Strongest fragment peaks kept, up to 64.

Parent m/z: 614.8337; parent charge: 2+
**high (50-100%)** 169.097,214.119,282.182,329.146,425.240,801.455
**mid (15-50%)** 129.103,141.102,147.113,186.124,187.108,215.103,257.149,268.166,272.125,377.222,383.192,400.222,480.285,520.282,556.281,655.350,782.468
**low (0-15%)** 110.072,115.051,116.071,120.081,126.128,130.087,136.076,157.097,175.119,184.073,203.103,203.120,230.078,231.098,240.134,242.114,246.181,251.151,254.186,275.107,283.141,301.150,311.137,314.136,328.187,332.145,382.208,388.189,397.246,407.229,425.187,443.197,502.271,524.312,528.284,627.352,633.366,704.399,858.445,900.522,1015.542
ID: GGVDVPALE[Methyl]MVK (0.90)
Calculated mass: 1227.6533 Da | Precursor error: -0.4 ppm | Cleavages seen: 10 of 11 | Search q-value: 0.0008 | From protein: 5-methyltetrahydropteroyltriglutamate--homocysteine S-methyltransferase (met-8, Q1K5P6) | Residues: 104-115 | Species: Neurospora crassa | Precursor neutral mass: 1227.653 Da
Labelled peaks:
mz,ion
115.051,b_2
129.103,y_1-H2O
130.087,y_1-NH3
147.113,y_1
186.124,a_3
214.119,b_3
246.181,y_2
268.166,int(VPA)
272.125,int(GVD)
282.182,int(PAL)
301.150,a_4
311.137,b_4-H2O
328.187,int(ALE[Methyl])
329.146,b_4
377.222,y_3
383.192,int(DVPA)
388.189,int(LE[Methyl]M)
425.240,int(PALE[Methyl])
502.271,y_4-H2O
520.282,y_4
556.281,int(PALE[Methyl]M)
633.366,y_5
655.350,int(PALE[Methyl]MV)
704.399,y_6
801.455,y_7
900.522,y_8
1015.542,y_9

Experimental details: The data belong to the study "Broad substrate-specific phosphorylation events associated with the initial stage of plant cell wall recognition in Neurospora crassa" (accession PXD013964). Organism of origin: Neurospora crassa. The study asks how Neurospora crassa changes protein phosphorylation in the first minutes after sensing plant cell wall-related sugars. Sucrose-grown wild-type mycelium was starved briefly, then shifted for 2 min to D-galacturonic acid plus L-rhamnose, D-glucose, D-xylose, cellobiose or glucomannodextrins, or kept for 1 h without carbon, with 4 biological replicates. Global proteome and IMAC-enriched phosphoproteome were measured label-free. Sample details: strain: FGSC 2489; genotype: wild type; medium: Vogel's salts, pre-grown on 2% sucrose; treatment: cellobiose; dose: 0.5%; time: 2 minute. Protein cleavage by trypsin. The instrument in this experiment was Q Exactive.